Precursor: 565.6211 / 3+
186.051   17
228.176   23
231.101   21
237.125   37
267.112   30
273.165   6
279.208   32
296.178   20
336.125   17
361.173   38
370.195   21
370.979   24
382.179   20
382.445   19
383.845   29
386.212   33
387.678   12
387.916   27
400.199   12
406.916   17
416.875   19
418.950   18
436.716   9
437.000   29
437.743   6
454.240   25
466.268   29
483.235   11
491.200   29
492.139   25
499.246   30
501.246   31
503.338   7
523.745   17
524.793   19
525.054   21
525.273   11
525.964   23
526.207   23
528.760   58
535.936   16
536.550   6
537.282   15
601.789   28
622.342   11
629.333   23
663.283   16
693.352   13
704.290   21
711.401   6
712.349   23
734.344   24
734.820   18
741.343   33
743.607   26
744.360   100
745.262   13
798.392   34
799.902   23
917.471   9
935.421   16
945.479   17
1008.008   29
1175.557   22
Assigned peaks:
- 386.212: y3
- 483.235: y4-18
- 501.246: y4
- 528.760: y9-17^2
- 622.342: b5
- 629.333: y5
- 712.349: b12^2
- 734.344: y12^2
- 744.360: y6
- 798.392: y13^2
Putative peptide: VKEHQESLDKDNPR (almost certain, 99%)
Modified residues: none; Molecular formula: C70H115N23O26; Precursor mass error: +1.8 ppm; Explained intensity: 24%; Cleavages seen: 8 of 13; Protein: Cytochrome P450 2C11 (Cyp2c11, P08683); Observed mass: 1693.841 Da; Order not shown by the fragments: E3-Q5, E6-L8, P13-R14

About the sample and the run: Material from Rattus norvegicus was analysed. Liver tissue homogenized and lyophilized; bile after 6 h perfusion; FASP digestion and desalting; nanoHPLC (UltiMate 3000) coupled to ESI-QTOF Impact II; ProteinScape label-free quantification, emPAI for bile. Sample conditions: strain: Sprague-Dawley; material: liver tissue. Proteins were cut into peptides with trypsin. The data come from impact II.